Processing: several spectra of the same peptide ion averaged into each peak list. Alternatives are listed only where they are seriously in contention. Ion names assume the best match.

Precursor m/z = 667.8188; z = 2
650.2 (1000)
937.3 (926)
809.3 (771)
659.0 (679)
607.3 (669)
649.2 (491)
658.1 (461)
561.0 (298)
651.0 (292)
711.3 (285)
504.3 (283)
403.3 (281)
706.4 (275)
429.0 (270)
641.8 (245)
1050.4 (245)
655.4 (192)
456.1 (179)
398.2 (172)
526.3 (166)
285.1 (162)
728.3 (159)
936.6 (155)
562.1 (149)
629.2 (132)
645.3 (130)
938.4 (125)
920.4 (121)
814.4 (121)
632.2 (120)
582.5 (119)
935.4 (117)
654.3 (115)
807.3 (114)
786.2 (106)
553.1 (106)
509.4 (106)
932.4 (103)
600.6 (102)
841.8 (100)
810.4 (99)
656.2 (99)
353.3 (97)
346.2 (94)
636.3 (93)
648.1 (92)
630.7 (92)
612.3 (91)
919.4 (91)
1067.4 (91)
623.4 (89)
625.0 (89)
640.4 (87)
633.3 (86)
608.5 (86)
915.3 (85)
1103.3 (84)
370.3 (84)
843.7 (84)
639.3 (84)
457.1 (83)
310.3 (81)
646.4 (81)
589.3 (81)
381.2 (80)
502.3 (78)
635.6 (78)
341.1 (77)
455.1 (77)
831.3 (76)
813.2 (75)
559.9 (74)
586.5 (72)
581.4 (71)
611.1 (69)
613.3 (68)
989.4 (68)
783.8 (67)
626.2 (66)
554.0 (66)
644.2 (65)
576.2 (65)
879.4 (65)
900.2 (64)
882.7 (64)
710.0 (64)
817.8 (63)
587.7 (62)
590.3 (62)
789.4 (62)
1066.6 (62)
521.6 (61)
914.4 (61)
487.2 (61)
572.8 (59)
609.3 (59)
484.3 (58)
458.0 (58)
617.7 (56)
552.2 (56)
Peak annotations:
285.1  b3
346.2  y3
370.3  a4
381.2  b4-NH3
398.2  b4
403.3  y4
487.2  y5-NH3
504.3  y5
526.3  b5
582.5  y11^2
607.3  y6
612.3  b6-NH3
629.2  b6
639.3  y12^2
659.0  precursor-H2O^2
706.4  y7
711.3  b7-NH3
728.3  b7
809.3  y8
810.4  y8 isotope
813.2  b8-H2O
814.4  b8-NH3
831.3  b8
914.4  b9-H2O
915.3  b9-NH3
919.4  y9-H2O
932.4  b9
937.3  y9
938.4  y9 isotope
989.4  b10
1050.4  y10
1103.3  b11
Interpretation: GNLLQCVCTGNGR [secure]
Matched intensity: 45%; Bond coverage: 11 of 12; From protein: Fibronectin (Fn1, P04937); Position in protein: 254-266

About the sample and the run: The origin of the sample is Rattus norvegicus. Tandem mass spectra were obtained by CID. Fragments were measured at unit resolution, so match them within 0.5 m/z.